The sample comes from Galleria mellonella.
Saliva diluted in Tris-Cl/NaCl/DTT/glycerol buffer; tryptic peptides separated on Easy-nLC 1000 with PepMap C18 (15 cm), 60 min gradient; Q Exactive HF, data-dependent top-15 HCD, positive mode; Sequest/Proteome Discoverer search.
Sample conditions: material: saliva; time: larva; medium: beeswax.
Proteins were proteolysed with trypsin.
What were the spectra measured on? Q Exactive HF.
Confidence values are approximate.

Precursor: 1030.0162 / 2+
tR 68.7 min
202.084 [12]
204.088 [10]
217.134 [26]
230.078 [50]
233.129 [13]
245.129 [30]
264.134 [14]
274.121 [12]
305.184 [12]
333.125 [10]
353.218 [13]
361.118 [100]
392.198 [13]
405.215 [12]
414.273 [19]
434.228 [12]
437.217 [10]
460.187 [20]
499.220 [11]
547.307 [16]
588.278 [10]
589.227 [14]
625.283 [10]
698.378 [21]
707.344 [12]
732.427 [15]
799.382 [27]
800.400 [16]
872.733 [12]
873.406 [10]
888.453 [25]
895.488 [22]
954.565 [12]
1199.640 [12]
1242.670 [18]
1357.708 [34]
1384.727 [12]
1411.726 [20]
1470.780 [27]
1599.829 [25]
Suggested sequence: NDMVEIDSFLYK(cam)LETGK - highly likely
Modified residues: carbamidomethylation on K12; Molecular formula: C91H143N21O31S; Calculated monoisotopic mass: 2057.9980 Da; Precursor mass error: +9.7 ppm; Bonds covered: 11 of 16; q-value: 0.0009; Organism: Galleria mellonella; Observed mass: 2058.018 Da
Matched peaks:
  202.084 a2
  230.078 b2
  305.184 y3
  333.125 a3
  361.118 b3
  434.228 y4
  460.187 b4
  547.307 y5
  589.227 b5
  732.427 y6
  895.488 y7
  1242.670 y10
  1357.708 y11
  1470.780 y12
  1599.829 y13